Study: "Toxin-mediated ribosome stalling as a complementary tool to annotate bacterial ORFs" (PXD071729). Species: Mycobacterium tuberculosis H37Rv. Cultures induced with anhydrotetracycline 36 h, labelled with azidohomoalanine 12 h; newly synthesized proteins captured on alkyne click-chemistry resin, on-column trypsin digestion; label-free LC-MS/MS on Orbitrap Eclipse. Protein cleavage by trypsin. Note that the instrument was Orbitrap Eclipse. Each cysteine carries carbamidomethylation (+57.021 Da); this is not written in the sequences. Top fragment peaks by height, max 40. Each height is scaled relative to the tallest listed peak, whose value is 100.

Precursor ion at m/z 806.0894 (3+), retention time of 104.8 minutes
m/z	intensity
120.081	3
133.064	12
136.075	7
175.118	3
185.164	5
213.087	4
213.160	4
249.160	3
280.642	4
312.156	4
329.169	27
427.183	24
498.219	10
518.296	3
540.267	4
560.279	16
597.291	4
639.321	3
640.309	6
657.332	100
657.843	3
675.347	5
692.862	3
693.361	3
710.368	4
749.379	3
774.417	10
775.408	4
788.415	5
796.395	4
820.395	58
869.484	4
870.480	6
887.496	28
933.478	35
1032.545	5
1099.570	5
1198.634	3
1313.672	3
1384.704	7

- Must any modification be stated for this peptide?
  Modifications to report: none.

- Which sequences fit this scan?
  LVSAFQQLPDVDAVIYPPSGGSR
ID confidence: confident

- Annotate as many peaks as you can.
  {"y(7)+": 657.332, "y(8)+": 820.395, "y(9)+": 933.478, "b(8)+": 887.496, "y(7)++": 329.169, "int. PDVD": 427.183, "y(6)+": 560.279, "int. PDVDA": 498.219, "b(7)+": 774.417, "b(13)+": 1384.704, "immonium Y": 136.075, "y(7)-NH3+": 640.309, "b(8)-NH3+": 870.480, "y(10)+": 1032.545, "a(2)+": 185.164, "b(10)+": 1099.570, "b(8)-H2O+": 869.484, "int. PDVDAV": 597.291, "int. PD": 213.087, "y(6)++": 280.642, "b(2)+": 213.160, "int. PDV": 312.156, "immonium F": 120.081, "b(12)+": 1313.672, "b(5)+": 518.296, "y(1)+": 175.118, "b(11)+": 1198.634, "y(7)-H2O+": 639.321}

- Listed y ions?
  y1, y6, y7, y8, y9 and y10.